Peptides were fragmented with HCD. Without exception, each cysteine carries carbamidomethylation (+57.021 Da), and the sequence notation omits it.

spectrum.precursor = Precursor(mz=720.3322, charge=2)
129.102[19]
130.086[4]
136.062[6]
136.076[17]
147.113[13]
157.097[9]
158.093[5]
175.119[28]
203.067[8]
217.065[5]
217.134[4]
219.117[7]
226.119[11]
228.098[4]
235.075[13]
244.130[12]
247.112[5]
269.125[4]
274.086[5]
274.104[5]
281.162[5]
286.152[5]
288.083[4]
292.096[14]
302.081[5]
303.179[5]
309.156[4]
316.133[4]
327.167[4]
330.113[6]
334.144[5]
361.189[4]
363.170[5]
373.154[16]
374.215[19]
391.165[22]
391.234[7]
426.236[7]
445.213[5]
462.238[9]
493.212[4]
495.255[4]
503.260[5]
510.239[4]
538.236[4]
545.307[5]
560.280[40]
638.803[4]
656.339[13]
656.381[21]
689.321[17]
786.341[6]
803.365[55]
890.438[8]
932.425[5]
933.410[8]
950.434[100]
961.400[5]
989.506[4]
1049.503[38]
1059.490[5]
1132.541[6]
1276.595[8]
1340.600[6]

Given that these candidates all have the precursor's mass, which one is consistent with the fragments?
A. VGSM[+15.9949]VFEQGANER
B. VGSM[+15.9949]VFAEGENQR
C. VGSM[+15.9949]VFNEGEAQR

Answer: C
How many b and y ions match? 8 for A, 9 for B and 13 for C.

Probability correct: 0.99
Identified fragments:
| m/z | ion |
|---|---|
| 175.119 | y1+ |
| 303.179 | y2+ |
| 374.215 | y3+ |
| 503.260 | y4+ |
| 560.280 | y5+ |
| 689.321 | y6+ |
| 803.365 | y7+ |
| 950.434 | y8+ |
| 1049.503 | y9+ |
| 1340.600 | y12+ |
| 157.097 | b2+ |
| 244.130 | b3+ |
| 391.165 | b4+ |
| 158.093 | y1-NH3+ |
| 286.152 | y2-NH3+ |
| 786.341 | y7-NH3+ |
| 932.425 | y8-H2O+ |
| 933.410 | y8-NH3+ |
| 1132.541 | y10-CH4SO+ |
| 1276.595 | y12-CH4SO+ |
| 226.119 | b3-H2O+ |
| 327.167 | b4-CH4SO+ |
| 373.154 | b4-H2O+ |
| 426.236 | b5-CH4SO+ |
| 129.102 | a2+ |
| 363.170 | a4+ |
| 217.065 | internal-SM[+15.9949]-H2O |
| 219.117 | internal-M[+15.9949]V-CO |
| 235.075 | internal-SM[+15.9949] |
| 247.112 | internal-M[+15.9949]V |
| 274.086 | internal-GSM[+15.9949]-H2O |
| 292.096 | internal-GSM[+15.9949] |
| 316.133 | internal-SM[+15.9949]V-H2O |
| 334.144 | internal-SM[+15.9949]V |
| 361.189 | internal-VFN |